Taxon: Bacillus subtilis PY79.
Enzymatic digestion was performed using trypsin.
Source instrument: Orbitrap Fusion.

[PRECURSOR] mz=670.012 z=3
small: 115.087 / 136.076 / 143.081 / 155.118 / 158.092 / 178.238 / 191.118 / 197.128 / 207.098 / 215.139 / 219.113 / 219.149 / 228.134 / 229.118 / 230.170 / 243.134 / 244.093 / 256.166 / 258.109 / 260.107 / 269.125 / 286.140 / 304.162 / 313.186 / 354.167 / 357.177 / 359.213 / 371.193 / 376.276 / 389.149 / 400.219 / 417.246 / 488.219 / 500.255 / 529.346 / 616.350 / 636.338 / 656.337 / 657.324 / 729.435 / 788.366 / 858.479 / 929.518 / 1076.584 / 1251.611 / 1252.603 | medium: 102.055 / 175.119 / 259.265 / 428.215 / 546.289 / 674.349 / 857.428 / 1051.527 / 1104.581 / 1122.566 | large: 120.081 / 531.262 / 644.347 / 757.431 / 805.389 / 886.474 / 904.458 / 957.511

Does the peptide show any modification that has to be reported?
Yep: a TMT 6/10/11-plex tag on the N-terminus.

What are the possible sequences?
[TMT6plex]-EGDILEAFVMQEIER (confidence 99%)

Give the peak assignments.
immonium E: 102.055
immonium F: 120.081
y1-NH3: 158.092
y1: 175.119
internal-AF-CO: 191.118
internal-LE-CO: 215.139
internal-AF: 219.113
internal-DI: 229.118
intact tag: 230.170
internal-LE: 243.134
internal-QE: 258.109
internal-MQ: 260.107
internal-GDI: 286.140
y2: 304.162
b1: 359.213
internal-QEI: 371.193
internal-MQE: 389.149
y3-NH3: 400.219
y3: 417.246
internal-VMQE: 488.219
b3: 531.262
y4: 546.289
a4: 616.350
b4: 644.347
y5-H2O: 656.337
y5-NH3: 657.324
y5: 674.349
a5: 729.435
b5: 757.431
y6-NH3: 788.366
y6: 805.389
a6: 858.479
b6: 886.474
y7: 904.458
a7: 929.518
b7: 957.511
y8: 1051.527
a8: 1076.584
b8: 1104.581
y9: 1122.566
y10: 1251.611

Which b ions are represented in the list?
b1, b3, b4, b5, b6, b7 and b8.

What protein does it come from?
Translation initiation factor IF-2 (infB, P17889), residues 701 to 715.

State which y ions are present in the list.
y1, y2, y3, y4, y5, y6, y7, y8, y9 and y10.

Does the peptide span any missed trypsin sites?
Zero missed sites.